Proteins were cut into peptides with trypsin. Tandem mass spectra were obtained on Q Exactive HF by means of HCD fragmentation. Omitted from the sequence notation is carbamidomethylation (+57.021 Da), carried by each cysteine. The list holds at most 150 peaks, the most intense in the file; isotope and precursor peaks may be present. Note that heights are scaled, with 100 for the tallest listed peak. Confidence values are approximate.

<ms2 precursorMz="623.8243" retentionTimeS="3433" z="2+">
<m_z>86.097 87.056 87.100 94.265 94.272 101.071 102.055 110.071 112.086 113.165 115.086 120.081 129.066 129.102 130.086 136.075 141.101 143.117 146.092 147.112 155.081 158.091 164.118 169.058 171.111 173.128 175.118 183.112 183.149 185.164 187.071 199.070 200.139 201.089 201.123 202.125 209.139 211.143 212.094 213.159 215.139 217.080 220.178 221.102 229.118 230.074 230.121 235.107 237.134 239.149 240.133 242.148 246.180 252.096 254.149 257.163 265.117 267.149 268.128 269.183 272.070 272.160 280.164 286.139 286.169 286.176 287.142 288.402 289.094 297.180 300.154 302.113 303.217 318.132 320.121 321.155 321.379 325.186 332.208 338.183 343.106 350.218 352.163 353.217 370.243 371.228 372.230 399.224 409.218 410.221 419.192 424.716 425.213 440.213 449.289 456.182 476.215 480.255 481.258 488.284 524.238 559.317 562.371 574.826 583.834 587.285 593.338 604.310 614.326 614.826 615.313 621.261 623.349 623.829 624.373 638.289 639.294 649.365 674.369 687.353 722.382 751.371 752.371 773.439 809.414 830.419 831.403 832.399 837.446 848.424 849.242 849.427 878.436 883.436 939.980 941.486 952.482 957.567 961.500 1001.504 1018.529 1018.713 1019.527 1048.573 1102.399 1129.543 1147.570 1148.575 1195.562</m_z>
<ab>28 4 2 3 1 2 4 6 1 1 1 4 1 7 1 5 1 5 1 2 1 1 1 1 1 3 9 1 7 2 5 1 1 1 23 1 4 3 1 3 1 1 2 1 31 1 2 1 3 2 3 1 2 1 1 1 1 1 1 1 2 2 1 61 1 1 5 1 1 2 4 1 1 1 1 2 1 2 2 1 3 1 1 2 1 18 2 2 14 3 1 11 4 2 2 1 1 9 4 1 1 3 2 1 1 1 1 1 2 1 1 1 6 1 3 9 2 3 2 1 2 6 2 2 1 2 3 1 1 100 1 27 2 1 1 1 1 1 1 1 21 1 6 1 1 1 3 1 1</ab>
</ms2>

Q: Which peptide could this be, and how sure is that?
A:
#1 VEGLPINDFSR | 99%

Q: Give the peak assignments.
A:
  86.097 imm(L/I)
  87.056 imm(N)
  87.100 imm(L/I) M+1
  102.055 imm(E)
  112.086 imm(R-NH3)
  120.081 imm(F)
  143.117 int. GL-CO
  158.091 y1-NH3
  169.058 int. EG-H2O
  171.111 int. GL
  175.118 y1
  183.149 int. LP-CO
  187.071 int. EG
  201.123 a2
  202.125 a2 M+1
  211.143 int. LP
  229.118 b2
  230.121 b2 M+1
  235.107 int. FS
  268.128 b3-H2O
  286.139 b3
  287.142 b3 M+1
  300.154 int. EGL
  325.186 int. PIN
  371.228 a4
  372.230 a4 M+1
  399.224 b4
  409.218 y3
  410.221 y3 M+1
  424.716 y7++
  440.213 int. PIND
  587.285 int. PINDF
  615.313 p-NH3++
  621.261 y5-NH3
  638.289 y5
  639.294 y5 M+1
  751.371 y6
  752.371 y6 M+1
  830.419 y7-H2O
  831.403 y7-NH3
  832.399 y7-NH3 M+1
  848.424 y7
  849.427 y7 M+1
  961.500 y8
  1001.504 y9-NH3
  1018.529 y9
  1019.527 y9 M+1
  1147.570 y10
  1148.575 y10 M+1

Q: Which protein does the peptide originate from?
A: Malate dehydrogenase, cytoplasmic (MDH1, P40925), residues 300 to 310.

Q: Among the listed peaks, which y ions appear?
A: y1, y3, y5, y6, y7, y8, y9 and y10.

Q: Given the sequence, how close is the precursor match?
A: The calculated m/z is 623.8250, so the error is -1.0 ppm.